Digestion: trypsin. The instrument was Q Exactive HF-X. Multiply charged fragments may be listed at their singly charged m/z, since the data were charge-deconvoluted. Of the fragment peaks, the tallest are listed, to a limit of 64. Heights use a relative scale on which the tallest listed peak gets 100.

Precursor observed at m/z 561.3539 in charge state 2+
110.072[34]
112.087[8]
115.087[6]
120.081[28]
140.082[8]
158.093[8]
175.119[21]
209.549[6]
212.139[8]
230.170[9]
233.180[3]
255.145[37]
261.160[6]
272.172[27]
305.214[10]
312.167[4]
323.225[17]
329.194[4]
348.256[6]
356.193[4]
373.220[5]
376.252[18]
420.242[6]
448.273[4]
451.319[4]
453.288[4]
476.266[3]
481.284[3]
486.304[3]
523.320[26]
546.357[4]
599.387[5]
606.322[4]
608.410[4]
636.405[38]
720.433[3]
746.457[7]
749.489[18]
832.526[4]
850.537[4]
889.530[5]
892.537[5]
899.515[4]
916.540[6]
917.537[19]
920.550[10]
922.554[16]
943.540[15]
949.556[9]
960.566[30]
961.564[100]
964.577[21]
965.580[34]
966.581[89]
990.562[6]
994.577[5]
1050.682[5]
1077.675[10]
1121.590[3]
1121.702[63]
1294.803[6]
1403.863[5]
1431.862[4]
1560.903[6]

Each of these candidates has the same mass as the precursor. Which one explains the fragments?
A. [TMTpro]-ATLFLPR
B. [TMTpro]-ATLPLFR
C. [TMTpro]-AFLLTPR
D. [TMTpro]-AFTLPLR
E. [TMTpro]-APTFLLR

Answer: C, [TMTpro]-AFLLTPR. Looking at matched b and y ions, we get 5 for A, 3 for B, 11 for C, 5 for D and 3 for E.

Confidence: firm
Annotated peaks: 175.119 -> y1 +R, 272.172 -> y2 +P, 373.220 -> y3 +T, 486.304 -> y4 +L, 599.387 -> y5 +L, 746.457 -> y6 +F, 376.252 -> b1 +[TMTpro]-A, 523.320 -> b2 +F, 636.405 -> b3 +L, 749.489 -> b4 +L, 850.537 -> b5 +T, 158.093 -> y1-NH3, 255.145 -> y2-NH3, 356.193 -> y3-NH3, 832.526 -> b5-H2O, 348.256 -> a1, 608.410 -> a3, 1121.702 -> precursor, 112.087 -> imm(R-NH3), 120.081 -> imm(F), 305.214 -> whole tag